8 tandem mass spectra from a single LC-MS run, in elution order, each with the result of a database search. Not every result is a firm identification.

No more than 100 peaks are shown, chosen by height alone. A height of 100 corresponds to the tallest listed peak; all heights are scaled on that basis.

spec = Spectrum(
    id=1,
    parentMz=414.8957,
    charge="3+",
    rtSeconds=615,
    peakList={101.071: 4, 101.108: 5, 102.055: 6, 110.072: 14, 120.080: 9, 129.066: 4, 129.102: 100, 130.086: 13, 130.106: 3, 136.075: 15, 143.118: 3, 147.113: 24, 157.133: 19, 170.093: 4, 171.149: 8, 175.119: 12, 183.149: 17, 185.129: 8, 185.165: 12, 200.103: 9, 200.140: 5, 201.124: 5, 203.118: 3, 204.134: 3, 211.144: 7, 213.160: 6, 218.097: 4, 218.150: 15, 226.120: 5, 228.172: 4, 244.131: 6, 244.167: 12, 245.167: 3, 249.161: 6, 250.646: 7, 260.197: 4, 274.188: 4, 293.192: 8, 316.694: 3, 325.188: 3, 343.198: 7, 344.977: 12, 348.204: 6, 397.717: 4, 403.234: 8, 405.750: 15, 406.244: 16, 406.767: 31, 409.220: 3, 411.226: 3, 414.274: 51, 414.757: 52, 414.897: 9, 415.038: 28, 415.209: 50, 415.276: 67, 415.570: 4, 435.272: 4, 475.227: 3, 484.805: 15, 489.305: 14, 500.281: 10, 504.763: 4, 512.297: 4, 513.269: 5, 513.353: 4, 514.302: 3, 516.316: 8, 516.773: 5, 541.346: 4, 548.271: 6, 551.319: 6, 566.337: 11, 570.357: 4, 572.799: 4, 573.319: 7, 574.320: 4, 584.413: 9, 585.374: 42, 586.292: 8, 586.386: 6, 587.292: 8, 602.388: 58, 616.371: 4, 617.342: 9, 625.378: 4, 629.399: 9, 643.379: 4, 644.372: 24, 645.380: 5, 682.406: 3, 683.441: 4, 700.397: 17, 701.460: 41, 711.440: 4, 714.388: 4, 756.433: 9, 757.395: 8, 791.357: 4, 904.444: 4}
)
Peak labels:
- 147.113: y1+
- 218.150: y2+
- 548.271: y5+
- 791.357: y7+
- 904.444: y8+
- 516.773: y9++
- 573.319: y10++
- 211.144: b2+
- 348.204: b6++
- 513.269: b9++
- 129.102: y1-H2O+
- 130.086: y1-NH3+
- 200.140: y2-H2O+
- 201.124: y2-NH3+
- 504.763: b9-NH3++
- 183.149: a2+
- 409.220: prec-NH3+++
- 414.897: prec+++
- 101.108: imm(K)
- 102.055: imm(E)
- 130.106: y1-H2O+ iso1
Rank 1: PIKIENNTDAK [very likely, 90%]
Bonds covered: 7 of 10
Neutral mass: 1241.665 Da
Residues the ladder does not order: E5-N6, N7-D9

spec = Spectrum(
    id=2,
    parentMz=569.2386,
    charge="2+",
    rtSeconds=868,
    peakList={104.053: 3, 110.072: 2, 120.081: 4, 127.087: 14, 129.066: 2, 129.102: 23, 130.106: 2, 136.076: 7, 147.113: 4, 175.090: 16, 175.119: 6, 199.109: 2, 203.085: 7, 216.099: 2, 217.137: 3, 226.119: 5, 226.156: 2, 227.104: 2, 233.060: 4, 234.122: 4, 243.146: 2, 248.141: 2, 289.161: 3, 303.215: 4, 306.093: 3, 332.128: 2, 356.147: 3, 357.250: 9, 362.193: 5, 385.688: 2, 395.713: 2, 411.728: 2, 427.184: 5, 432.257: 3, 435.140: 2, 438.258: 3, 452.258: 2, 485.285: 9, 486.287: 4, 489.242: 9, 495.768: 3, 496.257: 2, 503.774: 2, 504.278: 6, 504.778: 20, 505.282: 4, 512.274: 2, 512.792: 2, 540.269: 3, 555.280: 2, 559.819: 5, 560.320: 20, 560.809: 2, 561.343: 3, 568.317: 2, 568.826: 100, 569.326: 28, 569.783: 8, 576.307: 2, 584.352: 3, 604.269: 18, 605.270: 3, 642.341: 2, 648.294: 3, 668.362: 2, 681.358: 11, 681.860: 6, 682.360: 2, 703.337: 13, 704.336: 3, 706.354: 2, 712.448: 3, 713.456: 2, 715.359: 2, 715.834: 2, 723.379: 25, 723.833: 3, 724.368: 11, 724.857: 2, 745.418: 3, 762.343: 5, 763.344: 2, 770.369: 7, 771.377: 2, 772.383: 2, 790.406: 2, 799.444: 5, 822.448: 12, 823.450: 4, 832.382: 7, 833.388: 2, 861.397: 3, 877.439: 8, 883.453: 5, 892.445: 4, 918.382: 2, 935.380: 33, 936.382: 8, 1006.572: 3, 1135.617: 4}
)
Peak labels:
- 175.119: y1+
- 289.161: y2+
- 489.242: y4+
- 604.269: y5+
- 703.337: y6+
- 832.382: y7+
- 203.085: b2+
- 306.093: b3+
- 435.140: b4+
- 175.090: a2+
- 332.128: int CEV
- 104.053: imm(M)
- 605.270: y5+ iso1
- 704.336: y6+ iso1
- 833.388: y7+ iso1
Rank 1: AMCEVDAENR [very likely, 90%]
Neutral mass: 1136.463 Da

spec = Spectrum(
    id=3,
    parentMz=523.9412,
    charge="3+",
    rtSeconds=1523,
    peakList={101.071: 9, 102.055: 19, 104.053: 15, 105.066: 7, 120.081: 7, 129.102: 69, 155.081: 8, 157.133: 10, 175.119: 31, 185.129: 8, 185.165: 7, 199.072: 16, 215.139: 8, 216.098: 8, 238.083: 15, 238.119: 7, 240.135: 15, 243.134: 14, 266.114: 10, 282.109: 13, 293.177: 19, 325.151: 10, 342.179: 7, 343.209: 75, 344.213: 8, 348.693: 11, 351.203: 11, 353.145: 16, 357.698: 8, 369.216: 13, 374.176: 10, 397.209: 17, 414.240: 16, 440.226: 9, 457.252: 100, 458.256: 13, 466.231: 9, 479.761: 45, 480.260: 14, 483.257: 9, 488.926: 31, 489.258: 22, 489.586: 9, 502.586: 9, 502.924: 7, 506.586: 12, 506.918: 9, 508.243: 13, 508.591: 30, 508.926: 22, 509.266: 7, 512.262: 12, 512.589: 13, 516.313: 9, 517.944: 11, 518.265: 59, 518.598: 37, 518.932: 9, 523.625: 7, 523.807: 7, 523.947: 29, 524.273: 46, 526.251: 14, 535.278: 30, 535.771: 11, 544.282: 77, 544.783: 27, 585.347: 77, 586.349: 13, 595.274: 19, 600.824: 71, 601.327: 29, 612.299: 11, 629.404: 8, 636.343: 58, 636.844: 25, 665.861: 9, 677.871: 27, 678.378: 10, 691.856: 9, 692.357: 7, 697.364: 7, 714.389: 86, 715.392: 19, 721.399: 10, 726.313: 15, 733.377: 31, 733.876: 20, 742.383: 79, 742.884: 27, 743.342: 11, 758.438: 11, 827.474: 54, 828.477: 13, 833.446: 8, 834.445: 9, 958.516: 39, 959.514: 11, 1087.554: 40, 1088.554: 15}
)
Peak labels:
- 175.119: y1+
- 343.209: y3+
- 457.252: y4+
- 585.347: y5+
- 293.177: y5++
- 714.389: y6+
- 357.698: y6++
- 827.474: y7+
- 414.240: y7++
- 958.516: y8+
- 479.761: y8++
- 1087.554: y9+
- 544.282: y9++
- 600.824: y10++
- 636.343: y11++
- 216.098: b2+
- 483.257: b5+
- 612.299: b6+
- 743.342: b7+
- 440.226: y4-NH3+
- 697.364: y6-NH3+
- 348.693: y6-H2O++
- 535.278: y9-H2O++
- 535.771: y9-NH3++
- 733.377: y13-NH3++
- 199.072: b2-NH3+
- 282.109: b3-NH3+
- 353.145: b4-NH3+
- 466.231: b5-NH3+
- 595.274: b6-NH3+
- 726.313: b7-NH3+
- 518.265: prec-NH3+++
- 155.081: int T(-h2o)A
- 157.133: int AI-CO
- 185.129: int AI
- 215.139: int IE-CO
- 243.134: int IE
- 374.176: int IEM
- 397.209: int T(-h2o)AIE
- 101.071: imm(Q)
- 102.055: imm(E)
- 104.053: imm(M)
- 344.213: y3+ iso1
- 458.256: y4+ iso1
- 480.260: y8++ iso1
- 518.598: prec-NH3+++ iso1
- 518.932: prec-NH3+++ iso2
- 544.783: y9++ iso1
- 586.349: y5+ iso1
- 601.327: y10++ iso1
- 636.844: y11++ iso1
- 715.392: y6+ iso1
- 733.876: y13-NH3++ iso1
- 828.477: y7+ iso1
- 959.514: y8+ iso1
- 1088.554: y9+ iso1
Rank 1: SQT(-h2o)AIEMLEKNPAR [likely, 80%] / QST(-h2o)AIEMLEKNPAR [long shot, 10%]
Neutral mass: 1568.802 Da

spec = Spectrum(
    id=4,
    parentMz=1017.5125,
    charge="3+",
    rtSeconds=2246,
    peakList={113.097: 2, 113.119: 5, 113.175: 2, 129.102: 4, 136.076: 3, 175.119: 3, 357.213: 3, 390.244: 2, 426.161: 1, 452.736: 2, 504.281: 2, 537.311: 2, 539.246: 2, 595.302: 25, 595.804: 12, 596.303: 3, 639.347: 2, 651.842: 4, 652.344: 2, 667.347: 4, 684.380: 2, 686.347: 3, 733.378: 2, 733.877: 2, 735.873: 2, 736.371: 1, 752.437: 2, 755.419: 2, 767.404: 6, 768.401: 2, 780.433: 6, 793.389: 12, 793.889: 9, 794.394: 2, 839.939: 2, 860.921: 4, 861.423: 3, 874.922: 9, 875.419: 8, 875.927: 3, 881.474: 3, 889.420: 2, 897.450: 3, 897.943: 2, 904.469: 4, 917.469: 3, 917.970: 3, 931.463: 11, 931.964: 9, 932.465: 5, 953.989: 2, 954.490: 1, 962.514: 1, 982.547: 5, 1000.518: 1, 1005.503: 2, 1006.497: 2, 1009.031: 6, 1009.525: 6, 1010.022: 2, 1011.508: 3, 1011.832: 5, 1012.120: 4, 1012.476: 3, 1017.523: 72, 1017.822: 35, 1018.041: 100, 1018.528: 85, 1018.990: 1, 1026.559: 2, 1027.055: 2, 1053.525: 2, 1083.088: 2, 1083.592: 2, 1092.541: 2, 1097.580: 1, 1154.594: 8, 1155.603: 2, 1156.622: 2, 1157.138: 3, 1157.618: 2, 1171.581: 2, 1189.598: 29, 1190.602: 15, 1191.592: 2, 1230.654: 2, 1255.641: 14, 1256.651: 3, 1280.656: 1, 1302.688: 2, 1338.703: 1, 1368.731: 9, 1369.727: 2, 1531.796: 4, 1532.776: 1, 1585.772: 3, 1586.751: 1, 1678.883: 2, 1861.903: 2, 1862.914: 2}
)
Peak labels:
- 175.119: y1+
- 767.404: y7+
- 904.469: y8+
- 452.736: y8++
- 1005.503: y9+
- 1092.541: y10+
- 1189.598: y11+
- 595.302: y11++
- 1302.688: y12+
- 651.842: y12++
- 733.378: y13++
- 686.347: b11++
- 735.873: b12++
- 1585.772: b13+
- 793.389: b13++
- 874.922: b14++
- 1861.903: b15+
- 931.463: b15++
- 1171.581: y11-H2O+
- 1280.656: y22-NH3++
- 1011.508: prec-H2O+++
- 136.076: imm(Y)
- 595.804: y11++ iso1
- 596.303: y11++ iso2
- 652.344: y12++ iso1
- 733.877: y13++ iso1
- 736.371: b12++ iso1
- 768.401: y7+ iso1
- 793.889: b13++ iso1
- 794.394: b13++ iso2
- 875.419: b14++ iso1
- 875.927: b14++ iso2
- 931.964: b15++ iso1
- 932.465: b15++ iso2
- 1190.602: y11+ iso1
- 1862.914: b15+ iso1
Rank 1: KTDEIRPIWCEVDYLPSTHGSSIFTR [very likely, 90%]
Neutral mass: 3049.516 Da

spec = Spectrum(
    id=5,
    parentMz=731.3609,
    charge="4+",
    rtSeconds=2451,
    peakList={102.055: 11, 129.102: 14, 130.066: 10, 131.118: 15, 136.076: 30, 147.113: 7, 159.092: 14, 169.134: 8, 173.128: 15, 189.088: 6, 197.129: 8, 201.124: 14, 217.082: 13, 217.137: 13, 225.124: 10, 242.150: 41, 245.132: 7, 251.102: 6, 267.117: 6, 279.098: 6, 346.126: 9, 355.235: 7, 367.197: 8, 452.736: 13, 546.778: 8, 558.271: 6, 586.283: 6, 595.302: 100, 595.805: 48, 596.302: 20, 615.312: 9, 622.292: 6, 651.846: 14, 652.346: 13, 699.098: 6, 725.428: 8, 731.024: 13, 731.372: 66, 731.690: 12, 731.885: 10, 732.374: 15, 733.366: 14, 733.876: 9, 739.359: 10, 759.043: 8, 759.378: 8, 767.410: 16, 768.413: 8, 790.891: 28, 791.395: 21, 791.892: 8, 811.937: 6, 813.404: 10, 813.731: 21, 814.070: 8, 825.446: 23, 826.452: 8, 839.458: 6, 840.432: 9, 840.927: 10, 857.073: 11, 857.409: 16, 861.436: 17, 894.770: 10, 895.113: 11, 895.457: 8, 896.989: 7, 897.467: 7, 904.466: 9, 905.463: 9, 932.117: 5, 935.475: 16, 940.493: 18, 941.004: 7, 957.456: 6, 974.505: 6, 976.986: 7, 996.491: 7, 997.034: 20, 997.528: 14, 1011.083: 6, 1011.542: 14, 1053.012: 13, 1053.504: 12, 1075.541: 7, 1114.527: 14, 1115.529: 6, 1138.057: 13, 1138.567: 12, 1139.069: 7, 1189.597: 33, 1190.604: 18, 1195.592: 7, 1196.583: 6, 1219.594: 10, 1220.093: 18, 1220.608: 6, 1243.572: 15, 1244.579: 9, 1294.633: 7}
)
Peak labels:
- 767.410: y7+
- 904.466: y8+
- 452.736: y8++
- 546.778: y10++
- 1189.597: y11+
- 595.302: y11++
- 651.846: y12++
- 733.366: y13++
- 790.891: y14++
- 840.432: y15++
- 217.082: b2+
- 346.126: b3+
- 615.312: b5+
- 825.446: b7+
- 1011.542: b8+
- 1114.527: b9+
- 1243.572: b10+
- 622.292: b10++
- 189.088: a2+
- 173.128: int SI-CO
- 201.124: int SI
- 251.102: int DY-CO
- 279.098: int DY
- 102.055: imm(E)
- 136.076: imm(Y)
- 159.092: imm(W)
- 595.805: y11++ iso1
- 596.302: y11++ iso2
- 652.346: y12++ iso1
- 768.413: y7+ iso1
- 791.395: y14++ iso1
- 791.892: y14++ iso2
- 826.452: b7+ iso1
- 840.927: y15++ iso1
- 905.463: y8+ iso1
- 1115.529: b9+ iso1
- 1190.604: y11+ iso1
- 1244.579: b10+ iso1
Rank 1: TDEIRPIWCEVDYLPSTHGSSIFTR [very likely, 90%]
Neutral mass: 2921.414 Da

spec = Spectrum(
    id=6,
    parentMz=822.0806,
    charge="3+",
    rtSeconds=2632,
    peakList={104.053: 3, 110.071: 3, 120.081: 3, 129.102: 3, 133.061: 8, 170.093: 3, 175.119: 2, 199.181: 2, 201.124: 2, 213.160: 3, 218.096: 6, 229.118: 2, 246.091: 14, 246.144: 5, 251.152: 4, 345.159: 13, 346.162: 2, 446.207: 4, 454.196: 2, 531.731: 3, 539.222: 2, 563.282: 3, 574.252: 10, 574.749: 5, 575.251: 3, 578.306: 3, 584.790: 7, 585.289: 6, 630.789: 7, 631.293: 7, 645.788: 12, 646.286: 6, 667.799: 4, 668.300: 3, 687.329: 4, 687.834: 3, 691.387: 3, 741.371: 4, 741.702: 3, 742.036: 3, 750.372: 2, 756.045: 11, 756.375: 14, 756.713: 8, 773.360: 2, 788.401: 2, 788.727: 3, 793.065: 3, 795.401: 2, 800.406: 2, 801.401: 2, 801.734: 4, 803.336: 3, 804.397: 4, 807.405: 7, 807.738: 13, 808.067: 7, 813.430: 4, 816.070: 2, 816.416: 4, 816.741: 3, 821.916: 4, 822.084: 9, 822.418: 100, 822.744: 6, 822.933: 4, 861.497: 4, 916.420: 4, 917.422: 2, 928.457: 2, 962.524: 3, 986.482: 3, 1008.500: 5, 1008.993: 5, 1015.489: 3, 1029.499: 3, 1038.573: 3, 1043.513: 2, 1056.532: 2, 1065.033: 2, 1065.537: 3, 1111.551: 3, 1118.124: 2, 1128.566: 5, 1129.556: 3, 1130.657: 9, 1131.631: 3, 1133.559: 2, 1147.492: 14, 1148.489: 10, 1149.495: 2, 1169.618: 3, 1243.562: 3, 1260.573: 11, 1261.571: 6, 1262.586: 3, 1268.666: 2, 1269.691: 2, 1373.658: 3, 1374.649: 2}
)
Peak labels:
- 175.119: y1+
- 578.306: y5+
- 691.387: y6+
- 861.497: y8+
- 962.524: y9+
- 1008.500: y18++
- 1065.033: y19++
- 1133.559: y20++
- 756.045: y20+++
- 667.799: b11++
- 1056.532: y19-NH3++
- 816.070: prec-H2O+++
- 816.416: prec-NH3+++
- 110.071: imm(H)
- 120.081: imm(F)
- 668.300: b11++ iso1
- 756.375: y20+++ iso1
- 756.713: y20+++ iso2
- 1008.993: y18++ iso1
- 1065.537: y19++ iso1
Rank 1: TPHLIFTEEIDPATGLLGFQAR + a calcium ion in place of two protons (+37.947 Da) (site open) [likely, 75%]
Neutral mass: 2463.220 Da

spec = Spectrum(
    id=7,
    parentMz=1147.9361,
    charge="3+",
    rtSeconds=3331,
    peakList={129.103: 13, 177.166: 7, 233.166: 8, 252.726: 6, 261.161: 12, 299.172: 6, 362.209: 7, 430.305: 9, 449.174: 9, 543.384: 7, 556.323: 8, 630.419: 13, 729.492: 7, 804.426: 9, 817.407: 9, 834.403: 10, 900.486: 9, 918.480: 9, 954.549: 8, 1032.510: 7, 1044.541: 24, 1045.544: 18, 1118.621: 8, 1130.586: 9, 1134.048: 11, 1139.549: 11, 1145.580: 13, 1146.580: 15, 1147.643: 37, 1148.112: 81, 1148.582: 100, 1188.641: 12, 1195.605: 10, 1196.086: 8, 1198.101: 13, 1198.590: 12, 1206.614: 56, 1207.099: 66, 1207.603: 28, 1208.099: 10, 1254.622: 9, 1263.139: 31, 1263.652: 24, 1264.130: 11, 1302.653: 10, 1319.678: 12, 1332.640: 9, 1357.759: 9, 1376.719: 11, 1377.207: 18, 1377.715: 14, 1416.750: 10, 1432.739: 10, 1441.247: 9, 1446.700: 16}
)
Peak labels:
- 430.305: y4+
- 543.384: y5+
- 630.419: y6+
- 729.492: y7+
- 1188.641: y12+
- 1416.750: y14+
- 1206.614: y23++
- 1263.139: y24++
- 1319.678: y25++
- 1376.719: y26++
- 261.161: b2+
- 362.209: b3+
- 804.426: b7+
- 129.103: y1-H2O+
- 1198.101: y23-NH3++
- 1254.622: y24-NH3++
- 900.486: b8-NH3+
- 233.166: a2+
Rank 1: LFTSLQNLLPSGLTLEEFNNGGTEDVSIGILK with a sodium ion in place of a proton (+21.982 Da); the site is not settled [toss-up, 40%]
Neutral mass: 3440.786 Da

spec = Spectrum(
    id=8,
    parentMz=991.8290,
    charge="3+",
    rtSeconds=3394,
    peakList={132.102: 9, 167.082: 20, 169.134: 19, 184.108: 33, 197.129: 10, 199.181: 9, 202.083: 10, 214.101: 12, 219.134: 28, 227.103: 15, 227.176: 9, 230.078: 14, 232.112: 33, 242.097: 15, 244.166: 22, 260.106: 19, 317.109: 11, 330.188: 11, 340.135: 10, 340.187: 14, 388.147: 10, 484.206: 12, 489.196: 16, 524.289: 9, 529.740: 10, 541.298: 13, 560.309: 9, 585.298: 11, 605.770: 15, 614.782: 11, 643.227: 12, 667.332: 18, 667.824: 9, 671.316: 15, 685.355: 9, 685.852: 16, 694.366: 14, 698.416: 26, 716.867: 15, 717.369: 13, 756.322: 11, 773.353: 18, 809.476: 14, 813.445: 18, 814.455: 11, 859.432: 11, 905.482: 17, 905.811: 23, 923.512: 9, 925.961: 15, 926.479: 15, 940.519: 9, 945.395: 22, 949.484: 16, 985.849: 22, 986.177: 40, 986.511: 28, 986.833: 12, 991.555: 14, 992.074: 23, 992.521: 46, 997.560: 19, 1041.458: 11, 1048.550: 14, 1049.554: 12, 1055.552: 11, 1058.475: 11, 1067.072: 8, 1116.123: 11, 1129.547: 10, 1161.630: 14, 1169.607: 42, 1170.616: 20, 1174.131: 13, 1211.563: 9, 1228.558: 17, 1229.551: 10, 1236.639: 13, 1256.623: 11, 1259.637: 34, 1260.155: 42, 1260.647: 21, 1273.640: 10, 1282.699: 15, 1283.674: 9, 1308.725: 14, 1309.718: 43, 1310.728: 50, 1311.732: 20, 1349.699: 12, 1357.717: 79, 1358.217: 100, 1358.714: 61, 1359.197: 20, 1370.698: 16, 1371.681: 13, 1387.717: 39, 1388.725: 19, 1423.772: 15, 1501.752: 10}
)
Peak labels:
- 132.102: y1+
- 219.134: y2+
- 949.484: y8+
- 1048.550: y9+
- 1161.630: y10+
- 1387.717: y12+
- 694.366: y12++
- 1501.752: y13+
- 388.147: b4+
- 489.196: b5+
- 773.353: b8+
- 945.395: b10+
- 1058.475: b11+
- 1273.640: y11-NH3+
- 1370.698: y12-NH3+
- 685.355: y12-H2O++
- 685.852: y12-NH3++
- 643.227: b7-NH3+
- 756.322: b8-NH3+
- 1041.458: b11-NH3+
- 1228.558: b13-H2O+
- 985.849: prec-H2O+++
- 317.109: int SND
- 340.187: int PEI
- 986.177: prec-H2O+++ iso1
- 986.511: prec-H2O+++ iso2
- 1049.554: y9+ iso1
- 1229.551: b13-H2O+ iso1
- 1388.725: y12+ iso1
Rank 1: ASNDTGNLGDISTLLNPEIVKEIMDNSL [very likely, 90%]
Bonds covered: 12 of 27
Neutral mass: 2972.465 Da
Residues the ladder does not order: A1-D4, G6-L8, G9-D10, S12-L15, P17-E18, K21-N26

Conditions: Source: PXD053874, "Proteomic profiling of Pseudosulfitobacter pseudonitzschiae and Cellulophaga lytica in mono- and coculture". The study covers Cellulophaga lytica and Pseudosulfitobacter pseudonitzschiae. The sample: material: cells from agar colonies; medium: RMAR agar (1.2% agar). Proteins were proteolysed with trypsin. Spectra from Orbitrap Exploris 480, fragmentation method HCD.